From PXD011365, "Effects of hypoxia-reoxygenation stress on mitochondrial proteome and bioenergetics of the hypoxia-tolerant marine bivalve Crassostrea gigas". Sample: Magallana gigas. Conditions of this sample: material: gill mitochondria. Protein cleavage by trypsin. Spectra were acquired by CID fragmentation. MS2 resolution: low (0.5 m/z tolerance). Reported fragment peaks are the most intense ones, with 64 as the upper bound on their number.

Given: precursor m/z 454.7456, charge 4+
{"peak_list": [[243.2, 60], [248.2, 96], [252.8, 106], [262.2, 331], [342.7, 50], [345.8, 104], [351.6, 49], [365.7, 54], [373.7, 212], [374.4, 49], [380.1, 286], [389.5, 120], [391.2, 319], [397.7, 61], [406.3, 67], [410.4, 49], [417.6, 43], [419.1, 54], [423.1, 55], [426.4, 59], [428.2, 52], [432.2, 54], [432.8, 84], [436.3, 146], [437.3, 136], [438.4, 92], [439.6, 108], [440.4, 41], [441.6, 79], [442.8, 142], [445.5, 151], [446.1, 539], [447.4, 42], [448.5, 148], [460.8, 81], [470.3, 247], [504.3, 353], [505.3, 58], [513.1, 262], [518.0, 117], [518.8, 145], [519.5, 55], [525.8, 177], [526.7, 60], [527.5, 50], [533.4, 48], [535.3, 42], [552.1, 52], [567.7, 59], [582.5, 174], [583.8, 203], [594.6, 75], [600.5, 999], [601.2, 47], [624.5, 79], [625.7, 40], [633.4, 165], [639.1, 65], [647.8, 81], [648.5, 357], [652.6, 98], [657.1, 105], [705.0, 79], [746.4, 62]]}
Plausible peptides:
1. QIRDSNDKILELESR 99%
Modifications: none
Precursor error: +2.6 ppm
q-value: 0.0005
Fragment matches: 252.8 = y4++, 262.2 = y2+, 373.7 = y6++, 391.2 = y3+, 504.3 = y4+, 505.3 = y4+ isotope, 633.4 = y5+, 647.8 = b11-H2O++, 652.6 = y11++, 657.1 = b11++, 746.4 = y6+